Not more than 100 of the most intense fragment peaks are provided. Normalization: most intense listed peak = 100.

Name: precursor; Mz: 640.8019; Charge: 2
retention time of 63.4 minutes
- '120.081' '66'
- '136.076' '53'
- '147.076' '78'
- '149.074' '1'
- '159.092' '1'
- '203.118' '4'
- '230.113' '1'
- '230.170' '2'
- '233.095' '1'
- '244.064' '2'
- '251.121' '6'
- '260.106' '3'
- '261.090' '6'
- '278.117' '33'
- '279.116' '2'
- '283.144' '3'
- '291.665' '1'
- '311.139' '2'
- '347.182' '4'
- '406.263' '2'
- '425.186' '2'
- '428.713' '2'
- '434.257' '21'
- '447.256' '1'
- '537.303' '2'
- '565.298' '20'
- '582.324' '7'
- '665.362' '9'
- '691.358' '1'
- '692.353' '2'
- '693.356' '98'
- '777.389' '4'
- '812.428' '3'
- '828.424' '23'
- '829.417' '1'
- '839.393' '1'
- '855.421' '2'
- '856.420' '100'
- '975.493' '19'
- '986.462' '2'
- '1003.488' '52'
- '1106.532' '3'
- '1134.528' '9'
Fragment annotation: 147.076 [y1 +Q] | 278.117 [y2 +M] | 425.186 [y3 +F] | 434.257 [b1 +[+304.2071]-E] | 565.298 [b2 +M] | 693.356 [b3 +Q] | 856.420 [b4 +Y] | 1003.488 [b5 +F] | 1134.528 [b6 +M] | 260.106 [y2-H2O] | 261.090 [y2-NH3] | 839.393 [b4-NH3] | 986.462 [b5-NH3] | 406.263 [a1] | 537.303 [a2] | 665.362 [a3] | 828.424 [a4] | 975.493 [a5] | 1106.532 [a6] | 251.121 [FM-CO internal] | 279.116 [FM internal] | 283.144 [YF-CO internal] | 311.139 [YF internal] | 120.081 [imm. F] | 136.076 [imm. Y]
Suggested sequence: [+304.2071]-EMQYFMQ (confident)
PTMs: a TMTpro tag on the N-terminus | Theoretical neutral mass: 1279.5902 Da | Mass error: -0.7 ppm | Explained intensity: 94% | Bond coverage: 6 of 6 | Source protein: Microtubule-associated protein 1B (Map1b, P14873) | Residues: 433-439 | Taxon: Mus musculus | Measured neutral mass: 1279.589 Da | Cleavage: one end was not made by the enzyme | Order not shown by the fragments: none

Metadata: Sample organism: Mus musculus. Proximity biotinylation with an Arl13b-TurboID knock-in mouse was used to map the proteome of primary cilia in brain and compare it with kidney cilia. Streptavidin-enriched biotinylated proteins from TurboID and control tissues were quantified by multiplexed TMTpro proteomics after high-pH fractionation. Sample conditions: extract: streptavidin-enriched biotinylated proteins; fraction: fraction 5. The sample was digested using trypsin. Precursors were fragmented using HCD.